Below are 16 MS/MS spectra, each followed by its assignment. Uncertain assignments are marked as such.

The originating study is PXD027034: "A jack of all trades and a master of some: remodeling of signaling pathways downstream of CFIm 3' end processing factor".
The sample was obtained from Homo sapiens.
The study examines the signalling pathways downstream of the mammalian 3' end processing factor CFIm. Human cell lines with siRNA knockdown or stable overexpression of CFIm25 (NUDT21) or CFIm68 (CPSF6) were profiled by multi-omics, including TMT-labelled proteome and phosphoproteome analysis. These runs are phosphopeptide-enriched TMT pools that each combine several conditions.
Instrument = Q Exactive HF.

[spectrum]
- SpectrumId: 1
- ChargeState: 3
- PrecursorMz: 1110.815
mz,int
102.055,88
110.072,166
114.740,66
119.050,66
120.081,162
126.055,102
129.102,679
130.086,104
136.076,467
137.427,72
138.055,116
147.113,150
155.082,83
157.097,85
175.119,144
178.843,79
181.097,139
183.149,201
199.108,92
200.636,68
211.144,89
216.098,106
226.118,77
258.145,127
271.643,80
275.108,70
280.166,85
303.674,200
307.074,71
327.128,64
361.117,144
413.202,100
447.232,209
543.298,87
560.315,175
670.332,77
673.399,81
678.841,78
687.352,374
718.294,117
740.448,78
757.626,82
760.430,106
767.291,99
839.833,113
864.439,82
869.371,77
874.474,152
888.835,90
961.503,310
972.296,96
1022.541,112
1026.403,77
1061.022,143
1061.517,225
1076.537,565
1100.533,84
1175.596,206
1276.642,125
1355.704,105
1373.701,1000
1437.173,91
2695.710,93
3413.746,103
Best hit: not identified

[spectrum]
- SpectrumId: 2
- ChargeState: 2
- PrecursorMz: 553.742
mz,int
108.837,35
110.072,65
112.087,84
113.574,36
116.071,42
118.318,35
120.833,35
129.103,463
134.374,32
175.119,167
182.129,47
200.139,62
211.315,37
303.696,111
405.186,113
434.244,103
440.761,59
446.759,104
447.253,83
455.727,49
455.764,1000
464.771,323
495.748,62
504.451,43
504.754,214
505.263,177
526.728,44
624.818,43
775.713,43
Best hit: unassigned

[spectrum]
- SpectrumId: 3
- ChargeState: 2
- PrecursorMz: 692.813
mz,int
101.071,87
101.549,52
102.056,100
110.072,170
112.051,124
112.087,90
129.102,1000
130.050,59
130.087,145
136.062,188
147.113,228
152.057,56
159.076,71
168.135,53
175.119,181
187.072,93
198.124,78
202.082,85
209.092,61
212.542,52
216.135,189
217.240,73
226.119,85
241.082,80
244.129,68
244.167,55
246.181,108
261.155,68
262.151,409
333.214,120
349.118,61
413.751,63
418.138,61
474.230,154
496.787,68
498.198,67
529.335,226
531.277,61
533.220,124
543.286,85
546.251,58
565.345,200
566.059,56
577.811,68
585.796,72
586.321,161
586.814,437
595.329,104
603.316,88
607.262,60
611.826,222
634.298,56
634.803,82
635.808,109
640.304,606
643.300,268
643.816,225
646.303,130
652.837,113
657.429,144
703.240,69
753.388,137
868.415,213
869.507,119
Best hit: not identified

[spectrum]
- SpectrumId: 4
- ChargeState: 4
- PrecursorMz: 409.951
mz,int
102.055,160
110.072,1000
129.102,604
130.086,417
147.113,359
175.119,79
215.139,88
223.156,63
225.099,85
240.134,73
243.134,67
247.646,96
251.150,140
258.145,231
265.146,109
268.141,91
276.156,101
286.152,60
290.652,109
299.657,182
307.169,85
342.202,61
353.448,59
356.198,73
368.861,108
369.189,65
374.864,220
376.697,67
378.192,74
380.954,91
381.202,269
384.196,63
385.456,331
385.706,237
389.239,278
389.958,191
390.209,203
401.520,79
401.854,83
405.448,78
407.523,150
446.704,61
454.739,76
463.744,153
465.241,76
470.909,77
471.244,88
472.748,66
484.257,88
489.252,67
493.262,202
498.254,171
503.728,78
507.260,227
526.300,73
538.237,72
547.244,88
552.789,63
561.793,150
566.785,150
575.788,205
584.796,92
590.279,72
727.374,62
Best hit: ESRRS[Phospho]LTNSHLEK
Est. probability: 0.70
Other candidates: ES[Phospho]RRSLTNSHLEK [0.25]
Peak assignments, taking the likeliest candidate:
mz,ion
147.113,y1
276.156,y2
389.239,y3
526.300,y4
307.169,y5^2
727.374,y6
265.146,b4^2
129.102,y1-H2O
130.086,y1-NH3
258.145,y2-H2O
299.657,b5-H3PO4^2
356.198,b6-H3PO4^2
446.704,b7-H2O^2
463.744,b8-H3PO4^2
503.728,b8-H2O^2
507.260,b9-H3PO4^2
547.244,b9-H2O^2
575.788,b10-H3PO4^2
102.055,a1
385.456,precursor-H3PO4^4
405.448,precursor-H2O^4
215.139,LT internal
223.156,HL-CO internal
225.099,SH internal
243.134,LE internal
251.150,HL internal
538.237,RS[Phospho]LT internal
110.072,imm H
385.706,precursor-H3PO4^4 13C

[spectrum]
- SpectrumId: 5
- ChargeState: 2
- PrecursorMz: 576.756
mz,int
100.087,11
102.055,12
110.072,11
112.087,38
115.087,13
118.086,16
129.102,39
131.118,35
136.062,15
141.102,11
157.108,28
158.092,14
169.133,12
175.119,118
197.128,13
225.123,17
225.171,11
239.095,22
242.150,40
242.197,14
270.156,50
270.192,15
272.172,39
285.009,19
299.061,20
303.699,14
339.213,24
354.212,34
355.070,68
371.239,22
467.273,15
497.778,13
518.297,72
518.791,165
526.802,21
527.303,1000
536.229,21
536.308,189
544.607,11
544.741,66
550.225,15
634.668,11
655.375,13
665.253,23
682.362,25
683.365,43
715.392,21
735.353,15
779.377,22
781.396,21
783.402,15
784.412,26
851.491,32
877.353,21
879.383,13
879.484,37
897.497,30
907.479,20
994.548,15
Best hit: not identified

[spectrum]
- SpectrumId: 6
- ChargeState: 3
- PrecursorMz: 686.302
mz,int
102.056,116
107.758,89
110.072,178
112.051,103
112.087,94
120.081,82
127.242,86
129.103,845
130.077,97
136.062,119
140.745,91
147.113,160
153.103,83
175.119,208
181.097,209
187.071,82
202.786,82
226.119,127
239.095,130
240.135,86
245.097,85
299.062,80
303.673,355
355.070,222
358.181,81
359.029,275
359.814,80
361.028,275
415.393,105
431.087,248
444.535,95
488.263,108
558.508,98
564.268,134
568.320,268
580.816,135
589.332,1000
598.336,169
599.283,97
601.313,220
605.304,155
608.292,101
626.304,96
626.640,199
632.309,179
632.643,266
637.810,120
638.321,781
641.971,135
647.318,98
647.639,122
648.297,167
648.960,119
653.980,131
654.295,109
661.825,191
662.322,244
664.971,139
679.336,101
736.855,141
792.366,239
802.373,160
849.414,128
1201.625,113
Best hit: not identified

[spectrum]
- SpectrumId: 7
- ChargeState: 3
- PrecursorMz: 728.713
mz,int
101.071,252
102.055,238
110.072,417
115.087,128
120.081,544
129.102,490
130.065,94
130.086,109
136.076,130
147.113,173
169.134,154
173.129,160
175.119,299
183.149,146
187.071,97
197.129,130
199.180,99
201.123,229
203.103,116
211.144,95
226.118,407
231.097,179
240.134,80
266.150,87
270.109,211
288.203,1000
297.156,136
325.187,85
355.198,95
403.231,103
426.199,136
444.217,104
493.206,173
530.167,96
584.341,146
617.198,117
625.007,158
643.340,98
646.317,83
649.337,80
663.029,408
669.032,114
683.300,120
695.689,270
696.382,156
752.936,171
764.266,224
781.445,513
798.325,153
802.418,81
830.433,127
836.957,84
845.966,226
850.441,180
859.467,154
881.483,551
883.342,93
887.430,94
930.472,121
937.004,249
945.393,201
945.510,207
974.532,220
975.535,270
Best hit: not identified

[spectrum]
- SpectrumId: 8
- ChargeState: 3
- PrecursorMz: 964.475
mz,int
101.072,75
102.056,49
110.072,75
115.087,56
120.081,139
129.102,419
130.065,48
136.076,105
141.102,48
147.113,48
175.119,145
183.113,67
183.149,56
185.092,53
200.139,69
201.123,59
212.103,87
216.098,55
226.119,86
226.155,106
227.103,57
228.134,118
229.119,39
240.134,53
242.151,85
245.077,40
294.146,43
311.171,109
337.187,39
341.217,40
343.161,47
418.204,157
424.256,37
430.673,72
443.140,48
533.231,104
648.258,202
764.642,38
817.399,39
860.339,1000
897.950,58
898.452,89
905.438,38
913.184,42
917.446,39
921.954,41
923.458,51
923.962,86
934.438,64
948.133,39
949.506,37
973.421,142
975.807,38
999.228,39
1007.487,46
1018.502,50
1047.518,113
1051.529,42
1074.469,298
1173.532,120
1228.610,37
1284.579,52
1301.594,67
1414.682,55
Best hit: unassigned

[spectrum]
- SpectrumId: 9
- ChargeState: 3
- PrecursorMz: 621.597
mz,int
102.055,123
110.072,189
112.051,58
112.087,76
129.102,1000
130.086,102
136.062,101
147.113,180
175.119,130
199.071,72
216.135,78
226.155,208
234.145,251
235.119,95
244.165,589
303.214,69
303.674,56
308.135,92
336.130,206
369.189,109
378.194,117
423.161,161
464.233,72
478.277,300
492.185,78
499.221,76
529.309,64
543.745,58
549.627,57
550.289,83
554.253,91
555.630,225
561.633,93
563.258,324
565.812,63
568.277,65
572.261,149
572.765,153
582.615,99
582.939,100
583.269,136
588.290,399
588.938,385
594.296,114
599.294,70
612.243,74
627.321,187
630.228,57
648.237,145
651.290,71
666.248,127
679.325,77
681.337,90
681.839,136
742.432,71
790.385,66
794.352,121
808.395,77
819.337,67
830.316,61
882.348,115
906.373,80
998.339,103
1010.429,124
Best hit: S[Phospho]GSREKQSEDTNTESK
Est. probability: 0.55
Other candidates: SGS[Phospho]REKQSEDTNTESK [0.40]
Peak assignments, taking the likeliest candidate:
mz,ion
147.113,y1
234.145,y2
464.233,y4
679.325,y6
794.352,y7
1010.429,y9
129.102,y1-H2O
130.086,y1-NH3
216.135,y2-H2O
906.373,y8-NH3
499.221,b5-H3PO4
627.321,b6-H3PO4
378.194,b7-H3PO4^2
543.745,b10-H3PO4^2
651.290,b12-H3PO4^2
588.938,precursor-H3PO4^3
102.055,imm E
112.087,imm R-NH3

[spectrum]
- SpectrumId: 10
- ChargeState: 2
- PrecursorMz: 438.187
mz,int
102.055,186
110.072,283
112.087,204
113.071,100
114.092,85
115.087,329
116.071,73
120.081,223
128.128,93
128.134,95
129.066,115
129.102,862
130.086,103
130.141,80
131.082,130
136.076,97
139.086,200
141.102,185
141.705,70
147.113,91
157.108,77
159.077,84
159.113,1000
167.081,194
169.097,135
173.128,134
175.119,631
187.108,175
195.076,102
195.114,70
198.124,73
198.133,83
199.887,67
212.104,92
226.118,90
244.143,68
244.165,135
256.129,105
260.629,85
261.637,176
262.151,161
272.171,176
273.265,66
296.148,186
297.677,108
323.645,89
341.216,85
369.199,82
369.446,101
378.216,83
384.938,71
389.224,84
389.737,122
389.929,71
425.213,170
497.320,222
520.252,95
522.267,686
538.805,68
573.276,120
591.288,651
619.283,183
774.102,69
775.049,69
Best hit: SVS[Phospho]PYSR
Est. probability: 0.99
Order not fixed by the main ion series: S1-V2
Peak assignments:
mz,ion
175.119,y1
262.151,y2
425.213,y3
522.267,y4
261.637,y4^2
187.108,b2
157.108,y1-H2O
244.143,y2-H2O
591.288,y5-H3PO4
296.148,y5-H3PO4^2
169.097,b2-H2O
256.129,b3-H3PO4
159.113,a2
112.087,imm R-NH3
136.076,imm Y

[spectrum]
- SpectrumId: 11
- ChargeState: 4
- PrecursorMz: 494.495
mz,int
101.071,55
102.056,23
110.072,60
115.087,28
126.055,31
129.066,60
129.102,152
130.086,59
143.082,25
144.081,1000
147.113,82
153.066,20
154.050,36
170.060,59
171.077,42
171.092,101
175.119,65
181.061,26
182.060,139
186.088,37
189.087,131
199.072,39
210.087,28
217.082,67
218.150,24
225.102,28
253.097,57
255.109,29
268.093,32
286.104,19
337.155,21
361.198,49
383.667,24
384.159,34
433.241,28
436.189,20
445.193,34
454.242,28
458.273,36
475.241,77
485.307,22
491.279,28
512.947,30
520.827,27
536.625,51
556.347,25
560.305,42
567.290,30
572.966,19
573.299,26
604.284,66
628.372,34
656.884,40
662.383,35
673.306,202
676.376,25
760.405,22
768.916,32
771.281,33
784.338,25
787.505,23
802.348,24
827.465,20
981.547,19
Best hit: no peptide assigned

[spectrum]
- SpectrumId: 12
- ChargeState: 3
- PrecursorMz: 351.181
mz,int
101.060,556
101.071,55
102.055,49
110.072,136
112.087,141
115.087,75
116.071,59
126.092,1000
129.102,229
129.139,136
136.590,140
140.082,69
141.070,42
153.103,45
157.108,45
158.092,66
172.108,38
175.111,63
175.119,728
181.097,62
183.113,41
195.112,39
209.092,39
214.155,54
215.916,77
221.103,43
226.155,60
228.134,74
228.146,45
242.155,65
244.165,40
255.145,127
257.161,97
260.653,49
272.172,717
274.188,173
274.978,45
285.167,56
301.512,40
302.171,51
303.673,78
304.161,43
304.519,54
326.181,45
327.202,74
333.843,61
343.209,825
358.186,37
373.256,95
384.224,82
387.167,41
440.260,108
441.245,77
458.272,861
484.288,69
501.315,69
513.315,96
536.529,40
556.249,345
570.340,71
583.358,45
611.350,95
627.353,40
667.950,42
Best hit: unassigned

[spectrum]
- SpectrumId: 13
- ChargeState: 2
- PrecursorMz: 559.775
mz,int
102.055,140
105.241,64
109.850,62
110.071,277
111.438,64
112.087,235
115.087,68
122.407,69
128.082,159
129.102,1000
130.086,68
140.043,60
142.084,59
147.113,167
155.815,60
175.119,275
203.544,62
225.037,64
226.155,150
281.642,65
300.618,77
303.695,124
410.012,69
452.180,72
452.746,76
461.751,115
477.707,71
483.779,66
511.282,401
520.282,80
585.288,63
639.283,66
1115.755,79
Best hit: unknown

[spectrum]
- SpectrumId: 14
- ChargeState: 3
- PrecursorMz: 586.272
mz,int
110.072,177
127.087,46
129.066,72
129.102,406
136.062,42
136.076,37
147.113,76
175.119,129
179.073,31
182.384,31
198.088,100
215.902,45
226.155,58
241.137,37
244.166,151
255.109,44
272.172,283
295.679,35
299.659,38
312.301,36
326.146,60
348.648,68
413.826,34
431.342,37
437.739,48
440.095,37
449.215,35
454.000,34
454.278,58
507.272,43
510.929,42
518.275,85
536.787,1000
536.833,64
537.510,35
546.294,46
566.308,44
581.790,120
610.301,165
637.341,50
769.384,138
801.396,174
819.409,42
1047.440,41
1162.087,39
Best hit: no peptide assigned

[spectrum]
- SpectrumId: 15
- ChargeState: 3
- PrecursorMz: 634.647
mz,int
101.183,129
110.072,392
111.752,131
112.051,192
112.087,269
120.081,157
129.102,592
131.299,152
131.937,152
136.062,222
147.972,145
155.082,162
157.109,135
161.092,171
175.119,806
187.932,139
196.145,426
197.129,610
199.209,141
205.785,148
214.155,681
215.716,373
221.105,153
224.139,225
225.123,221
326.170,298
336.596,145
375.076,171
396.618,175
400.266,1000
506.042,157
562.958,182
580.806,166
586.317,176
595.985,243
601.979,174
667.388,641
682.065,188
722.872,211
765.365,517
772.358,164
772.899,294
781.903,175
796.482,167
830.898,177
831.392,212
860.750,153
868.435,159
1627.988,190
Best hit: not identified

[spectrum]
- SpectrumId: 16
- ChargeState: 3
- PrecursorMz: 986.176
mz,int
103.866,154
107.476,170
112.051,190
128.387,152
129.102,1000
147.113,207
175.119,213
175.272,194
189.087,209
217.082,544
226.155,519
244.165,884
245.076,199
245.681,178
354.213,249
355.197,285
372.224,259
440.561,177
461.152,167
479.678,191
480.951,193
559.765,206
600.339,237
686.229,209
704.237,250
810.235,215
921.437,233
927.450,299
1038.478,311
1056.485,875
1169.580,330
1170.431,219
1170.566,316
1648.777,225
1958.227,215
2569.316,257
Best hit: unidentified